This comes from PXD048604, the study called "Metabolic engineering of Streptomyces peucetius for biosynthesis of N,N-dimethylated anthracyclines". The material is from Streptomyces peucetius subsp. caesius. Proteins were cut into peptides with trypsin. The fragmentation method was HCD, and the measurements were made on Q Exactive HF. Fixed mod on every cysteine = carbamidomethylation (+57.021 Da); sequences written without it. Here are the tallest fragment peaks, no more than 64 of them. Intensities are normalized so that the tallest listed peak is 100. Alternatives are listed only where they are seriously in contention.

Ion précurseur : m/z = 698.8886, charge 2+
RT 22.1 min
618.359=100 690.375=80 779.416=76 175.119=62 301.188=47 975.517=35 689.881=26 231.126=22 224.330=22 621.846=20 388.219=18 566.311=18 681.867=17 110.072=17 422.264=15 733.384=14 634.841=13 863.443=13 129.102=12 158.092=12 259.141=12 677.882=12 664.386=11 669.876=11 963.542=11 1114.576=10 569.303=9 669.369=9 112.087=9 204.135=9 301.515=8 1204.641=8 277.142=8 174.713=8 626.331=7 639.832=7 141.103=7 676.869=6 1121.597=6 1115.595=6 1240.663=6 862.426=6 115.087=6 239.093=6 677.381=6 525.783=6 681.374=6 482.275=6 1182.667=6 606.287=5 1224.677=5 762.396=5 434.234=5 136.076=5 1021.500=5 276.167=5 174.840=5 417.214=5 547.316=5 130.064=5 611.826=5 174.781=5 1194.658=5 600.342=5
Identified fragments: 175.119 = y1 | 276.167 = y2 | 434.234 = y4 | 547.316 = y5 | 618.359 = y6 | 733.384 = y7 | 862.426 = y8 | 975.517 = y9 | 566.311 = y10 2+ | 634.841 = y11 2+ | 422.264 = b3 | 664.386 = b5 | 779.416 = b6 | 963.542 = b8 | 482.275 = b8 2+ | 525.783 = b9 2+ | 1121.597 = b10 | 611.826 = b11 2+ | 158.092 = y1-NH3 | 259.141 = y2-NH3 | 417.214 = y4-NH3 | 600.342 = y6-H2O | 1114.576 = y10-NH3 | 626.331 = y11-NH3 2+ | 762.396 = b6-NH3 | 1204.641 = b11-H2O | 689.881 = precursor-H2O 2+ | 690.375 = precursor-NH3 2+ | 110.072 = imm(H) | 112.087 = imm(R-NH3)
Candidate peptides:
#1 KHRLEDAISATR (very high)
Modified residues: none; Formula: C58H101N21O19; Matched intensity: 63%; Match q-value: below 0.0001; From protein: Chaperonin GroEL (groL, A0ABY6IDB0); Position in protein: 393-404; Organism: Streptomyces peucetius; Stretches of unproven order: none